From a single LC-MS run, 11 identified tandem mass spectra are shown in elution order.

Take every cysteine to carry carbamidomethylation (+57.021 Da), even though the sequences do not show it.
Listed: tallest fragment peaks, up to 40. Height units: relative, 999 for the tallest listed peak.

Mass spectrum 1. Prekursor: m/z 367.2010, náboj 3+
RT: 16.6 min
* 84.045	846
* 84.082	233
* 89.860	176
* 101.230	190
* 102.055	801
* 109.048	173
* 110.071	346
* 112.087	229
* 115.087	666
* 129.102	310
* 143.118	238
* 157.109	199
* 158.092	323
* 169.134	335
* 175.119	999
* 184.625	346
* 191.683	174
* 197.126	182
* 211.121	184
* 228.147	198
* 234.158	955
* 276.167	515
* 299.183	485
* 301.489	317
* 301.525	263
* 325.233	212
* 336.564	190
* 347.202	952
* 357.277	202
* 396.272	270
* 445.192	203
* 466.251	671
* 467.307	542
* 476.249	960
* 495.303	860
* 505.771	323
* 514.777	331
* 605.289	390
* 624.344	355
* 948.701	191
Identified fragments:
  175.12 y1
  276.17 y2
  347.20 y3
  476.25 y4
  605.29 y5
  514.78 y9++
  299.18 b3
  495.30 b5
  624.34 b6
  157.11 y1-H2O
  158.09 y1-NH3
  505.77 y9-H2O++
  115.09 a2
  467.31 a5
  228.15 AR internal
  84.05 imm. E-H2O
  102.06 imm. E
  112.09 imm. R-NH3
Interpretation: AARPVEEATR (prob. 0.99)
Theoretical neutral mass: 1098.5782 Da; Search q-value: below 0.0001

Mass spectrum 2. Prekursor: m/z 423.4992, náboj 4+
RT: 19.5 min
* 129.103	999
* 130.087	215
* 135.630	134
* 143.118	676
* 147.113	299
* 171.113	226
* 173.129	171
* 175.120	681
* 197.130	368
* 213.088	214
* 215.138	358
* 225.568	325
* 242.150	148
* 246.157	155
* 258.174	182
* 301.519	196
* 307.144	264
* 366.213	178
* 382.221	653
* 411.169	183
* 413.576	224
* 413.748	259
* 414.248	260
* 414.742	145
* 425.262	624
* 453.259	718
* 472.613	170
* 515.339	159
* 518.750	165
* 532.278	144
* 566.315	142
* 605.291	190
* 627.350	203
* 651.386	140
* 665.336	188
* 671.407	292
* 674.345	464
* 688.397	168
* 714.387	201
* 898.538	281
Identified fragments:
  147.11 y1
  671.41 y6
  898.54 y8
  413.58 y11+++
  382.22 b4
  453.26 b5
  665.34 b7
  129.10 y1-H2O
  130.09 y1-NH3
  425.26 a5
Interpretation: RPAGAPDKNLARPVTK (prob. 0.90)
Theoretical neutral mass: 1689.9638 Da; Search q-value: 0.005

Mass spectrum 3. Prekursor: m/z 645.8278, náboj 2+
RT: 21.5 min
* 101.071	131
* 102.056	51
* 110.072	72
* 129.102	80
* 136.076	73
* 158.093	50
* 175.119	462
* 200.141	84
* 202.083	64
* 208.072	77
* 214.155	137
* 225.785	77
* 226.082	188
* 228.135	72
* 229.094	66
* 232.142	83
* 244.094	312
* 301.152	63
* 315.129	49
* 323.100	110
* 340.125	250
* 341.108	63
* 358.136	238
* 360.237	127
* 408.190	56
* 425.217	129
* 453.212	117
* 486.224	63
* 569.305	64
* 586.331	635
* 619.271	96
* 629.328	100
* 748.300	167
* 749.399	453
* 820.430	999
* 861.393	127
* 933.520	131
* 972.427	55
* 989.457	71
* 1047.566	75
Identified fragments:
  175.12 y1
  360.24 y3
  586.33 y5
  749.40 y6
  820.43 y7
  933.52 y8
  1047.57 y9
  244.09 b2
  358.14 b3
  158.09 y1-NH3
  569.31 y5-NH3
  226.08 b2-H2O
  340.13 b3-H2O
  341.11 b3-NH3
  453.21 b4-H2O
  102.06 a1
  200.14 NI-CO internal
  228.14 NI internal
  229.09 NN internal
  136.08 imm. Y
Interpretation: ENNIAYPEGKR (prob. 0.99)
Theoretical neutral mass: 1289.6364 Da; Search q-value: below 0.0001

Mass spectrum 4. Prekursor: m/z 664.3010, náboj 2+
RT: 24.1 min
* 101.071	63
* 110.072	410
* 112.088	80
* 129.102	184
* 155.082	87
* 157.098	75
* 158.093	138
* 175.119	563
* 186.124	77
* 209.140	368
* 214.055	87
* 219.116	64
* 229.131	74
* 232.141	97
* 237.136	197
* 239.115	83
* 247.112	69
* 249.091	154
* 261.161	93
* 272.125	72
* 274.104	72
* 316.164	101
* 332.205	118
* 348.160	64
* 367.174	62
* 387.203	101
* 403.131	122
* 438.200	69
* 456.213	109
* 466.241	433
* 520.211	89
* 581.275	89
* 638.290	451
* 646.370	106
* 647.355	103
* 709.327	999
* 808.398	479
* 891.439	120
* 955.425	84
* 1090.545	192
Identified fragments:
  175.12 y1
  232.14 y2
  466.24 y4
  581.28 y5
  638.29 y6
  709.33 y7
  808.40 y8
  955.43 y9
  157.10 b2
  272.13 b3
  520.21 b5
  158.09 y1-NH3
  891.44 y9-CH4SO
  456.21 b5-CH4SO
  129.10 a2
  219.12 M(+15.99)V-CO internal
  247.11 M(+15.99)V internal
  249.09 TM(+15.99) internal
  274.10 GDT internal
  348.16 TM(+15.99)V internal
  112.09 imm. R-NH3
Interpretation: VGDTM(+15.99)VAGDAYGR (prob. 0.99)
Theoretical neutral mass: 1326.5874 Da; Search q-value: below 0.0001

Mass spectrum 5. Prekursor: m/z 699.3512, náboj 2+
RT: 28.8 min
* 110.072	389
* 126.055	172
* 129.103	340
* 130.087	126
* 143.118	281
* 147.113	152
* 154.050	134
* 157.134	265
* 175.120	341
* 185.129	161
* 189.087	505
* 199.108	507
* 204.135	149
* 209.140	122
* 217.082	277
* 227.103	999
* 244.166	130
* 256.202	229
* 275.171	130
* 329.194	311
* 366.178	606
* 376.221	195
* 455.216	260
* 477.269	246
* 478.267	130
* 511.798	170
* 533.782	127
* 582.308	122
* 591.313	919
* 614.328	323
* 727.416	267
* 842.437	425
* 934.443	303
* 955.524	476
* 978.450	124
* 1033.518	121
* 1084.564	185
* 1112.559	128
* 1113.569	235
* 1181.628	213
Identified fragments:
  147.11 y1
  204.14 y2
  275.17 y3
  376.22 y4
  477.27 y5
  614.33 y6
  727.42 y7
  842.44 y8
  955.52 y9
  478.27 y9++
  1084.56 y10
  1181.63 y11
  591.31 y11++
  217.08 b2
  129.10 y1-H2O
  130.09 y1-NH3
  533.78 y10-H2O++
  582.31 y11-H2O++
  189.09 a2
  199.11 EP-CO internal
  227.10 EP internal
  366.18 DIH internal
  455.22 PEID internal
  110.07 imm. H
Interpretation: SEPEIDIHTTAGK (prob. 0.99)
Theoretical neutral mass: 1396.6834 Da; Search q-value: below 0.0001

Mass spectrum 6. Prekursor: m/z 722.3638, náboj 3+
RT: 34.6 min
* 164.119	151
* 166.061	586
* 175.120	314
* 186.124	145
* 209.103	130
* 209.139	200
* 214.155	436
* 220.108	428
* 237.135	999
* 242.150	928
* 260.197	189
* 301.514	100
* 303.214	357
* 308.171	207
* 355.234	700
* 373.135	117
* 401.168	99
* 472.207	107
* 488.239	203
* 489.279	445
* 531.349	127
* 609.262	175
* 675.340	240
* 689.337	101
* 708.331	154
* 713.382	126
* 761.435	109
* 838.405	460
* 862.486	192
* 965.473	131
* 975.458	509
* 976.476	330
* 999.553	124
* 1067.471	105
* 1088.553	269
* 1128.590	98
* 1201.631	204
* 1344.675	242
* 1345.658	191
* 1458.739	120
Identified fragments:
  260.20 y2
  531.35 y5
  761.44 y7
  862.49 y8
  999.55 y9
  1128.59 y10
  1344.68 y12
  689.34 y19+++
  237.14 b2
  308.17 b3
  609.26 b6
  708.33 b7
  209.14 a2
  373.14 ADGE internal
  401.17 DGEV internal
Interpretation: VHADGEVISEEHTTEGTLLK (prob. 0.99)
Theoretical neutral mass: 2164.0648 Da; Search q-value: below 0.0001

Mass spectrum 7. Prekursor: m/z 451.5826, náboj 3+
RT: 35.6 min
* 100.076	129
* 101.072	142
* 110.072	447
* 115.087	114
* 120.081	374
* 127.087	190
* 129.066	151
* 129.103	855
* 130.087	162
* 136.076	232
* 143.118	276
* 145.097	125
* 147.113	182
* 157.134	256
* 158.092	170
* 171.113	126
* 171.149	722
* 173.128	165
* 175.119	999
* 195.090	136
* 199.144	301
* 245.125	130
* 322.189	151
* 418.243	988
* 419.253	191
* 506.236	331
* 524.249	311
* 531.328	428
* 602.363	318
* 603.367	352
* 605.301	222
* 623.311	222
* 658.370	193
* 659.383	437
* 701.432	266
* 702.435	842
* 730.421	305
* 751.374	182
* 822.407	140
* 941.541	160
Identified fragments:
  175.12 y1
  418.24 y4
  531.33 y5
  602.36 y6
  659.38 y7
  730.42 y8
  195.09 b2
  524.25 b5
  623.31 b6
  751.37 b8
  822.41 b9
  158.09 y1-NH3
  245.13 y2-NH3
  506.24 b5-H2O
  605.30 b6-H2O
  101.07 AG-CO internal
  129.07 AG internal
  143.12 VA-CO internal
  171.11 VA internal
  110.07 imm. H
Interpretation: HGVETVAGALGVSR (prob. 0.99)
Theoretical neutral mass: 1351.7208 Da; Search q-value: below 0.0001

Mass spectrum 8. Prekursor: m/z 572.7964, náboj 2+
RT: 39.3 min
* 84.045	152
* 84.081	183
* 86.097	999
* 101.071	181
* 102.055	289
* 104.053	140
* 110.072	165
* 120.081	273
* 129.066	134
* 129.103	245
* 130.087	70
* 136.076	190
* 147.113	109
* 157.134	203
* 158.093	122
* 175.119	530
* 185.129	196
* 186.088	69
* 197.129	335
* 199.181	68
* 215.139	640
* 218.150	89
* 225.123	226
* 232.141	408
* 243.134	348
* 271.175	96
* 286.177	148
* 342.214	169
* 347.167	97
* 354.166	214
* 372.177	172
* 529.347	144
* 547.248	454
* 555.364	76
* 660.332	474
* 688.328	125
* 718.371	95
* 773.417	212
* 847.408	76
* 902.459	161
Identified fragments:
  175.12 y1
  232.14 y2
  347.17 y3
  547.25 y5
  660.33 y6
  773.42 y7
  902.46 y8
  243.13 b2
  372.18 b3
  158.09 y1-NH3
  225.12 b2-H2O
  354.17 b3-H2O
  102.06 a1
  215.14 a2
  157.13 IA-CO internal
  185.13 IA internal
  84.05 imm. E-H2O
  86.10 imm. L/I
Interpretation: ELEIIAEDGR (prob. 0.99)
Theoretical neutral mass: 1143.5772 Da; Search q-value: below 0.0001

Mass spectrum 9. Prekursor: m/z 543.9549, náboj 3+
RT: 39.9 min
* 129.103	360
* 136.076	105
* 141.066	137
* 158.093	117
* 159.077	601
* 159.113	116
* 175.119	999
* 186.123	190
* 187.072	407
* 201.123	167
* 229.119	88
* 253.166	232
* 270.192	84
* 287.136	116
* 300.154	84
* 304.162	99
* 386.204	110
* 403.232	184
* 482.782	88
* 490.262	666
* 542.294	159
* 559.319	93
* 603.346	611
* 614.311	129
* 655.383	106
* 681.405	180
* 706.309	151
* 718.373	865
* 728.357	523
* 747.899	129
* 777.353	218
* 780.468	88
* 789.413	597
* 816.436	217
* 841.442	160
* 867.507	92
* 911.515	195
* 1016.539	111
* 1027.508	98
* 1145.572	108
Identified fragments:
  175.12 y1
  304.16 y2
  403.23 y3
  490.26 y4
  603.35 y5
  718.37 y6
  789.41 y7
  1016.54 y9
  1145.57 y10
  187.07 b2
  300.15 b3
  614.31 b6
  728.36 b7
  841.44 b8
  1027.51 b10
  158.09 y1-NH3
  287.14 y2-NH3
  386.20 y3-NH3
  159.08 a2
  186.12 GK internal
  201.12 LS internal
  229.12 DL internal
Interpretation: DALGKENIADLSVER (prob. 0.99)
Theoretical neutral mass: 1628.8370 Da; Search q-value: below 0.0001

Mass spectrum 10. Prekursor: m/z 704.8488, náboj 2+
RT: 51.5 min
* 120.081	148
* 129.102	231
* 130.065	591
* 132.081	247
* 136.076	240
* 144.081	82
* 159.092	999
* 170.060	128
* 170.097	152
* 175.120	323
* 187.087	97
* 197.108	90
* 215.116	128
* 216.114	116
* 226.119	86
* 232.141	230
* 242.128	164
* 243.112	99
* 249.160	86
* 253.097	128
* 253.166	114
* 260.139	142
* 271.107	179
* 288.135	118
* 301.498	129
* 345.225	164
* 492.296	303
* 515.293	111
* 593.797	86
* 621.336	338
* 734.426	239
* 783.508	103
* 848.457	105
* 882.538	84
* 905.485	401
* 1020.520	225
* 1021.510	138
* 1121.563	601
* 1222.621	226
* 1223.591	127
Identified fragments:
  175.12 y1
  232.14 y2
  345.23 y3
  492.30 y4
  621.34 y5
  734.43 y6
  848.46 y7
  905.49 y8
  1020.52 y9
  1121.56 y10
  1222.62 y11
  288.14 b2
  215.12 y2-NH3
  260.14 a2
  120.08 imm. F
  159.09 imm. W
Interpretation: WTTDGNLEFLGR (prob. 0.99)
Theoretical neutral mass: 1407.6783 Da; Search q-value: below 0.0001

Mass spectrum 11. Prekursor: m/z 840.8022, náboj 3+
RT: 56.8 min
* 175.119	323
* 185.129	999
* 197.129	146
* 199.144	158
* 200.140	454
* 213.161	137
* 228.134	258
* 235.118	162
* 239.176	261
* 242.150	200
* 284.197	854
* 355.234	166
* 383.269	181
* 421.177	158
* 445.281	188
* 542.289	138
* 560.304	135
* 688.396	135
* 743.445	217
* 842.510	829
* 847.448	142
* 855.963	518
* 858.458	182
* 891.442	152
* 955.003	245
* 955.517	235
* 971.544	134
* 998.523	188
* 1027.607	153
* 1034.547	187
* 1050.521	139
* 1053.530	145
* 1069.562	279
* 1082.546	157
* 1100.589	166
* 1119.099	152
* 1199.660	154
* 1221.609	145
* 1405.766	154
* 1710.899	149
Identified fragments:
  445.28 y4
  560.30 y5
  688.40 y6
  1405.77 y12
  1710.90 y15
  855.96 y15++
  955.00 y17++
  998.52 y18++
  1069.56 y20++
  1119.10 y21++
  185.13 b2
  284.20 b3
  383.27 b4
  200.14 y2-H2O
  542.29 y5-H2O
  847.45 y15-NH3++
  858.46 b17-H2O++
  199.14 VV internal
  213.16 LV internal
  228.13 LN internal
  235.12 PH internal
  242.15 VAA internal
Interpretation: ALVVAASPTPHADILNYVKDNLAK (prob. 0.90)
Theoretical neutral mass: 2519.3748 Da; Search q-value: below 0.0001

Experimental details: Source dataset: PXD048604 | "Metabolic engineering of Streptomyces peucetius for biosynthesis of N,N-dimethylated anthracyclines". Sample source (organism): Streptomyces peucetius subsp. caesius. Proteolytic enzyme: trypsin. Precursors were fragmented using HCD; instrument: Q Exactive HF.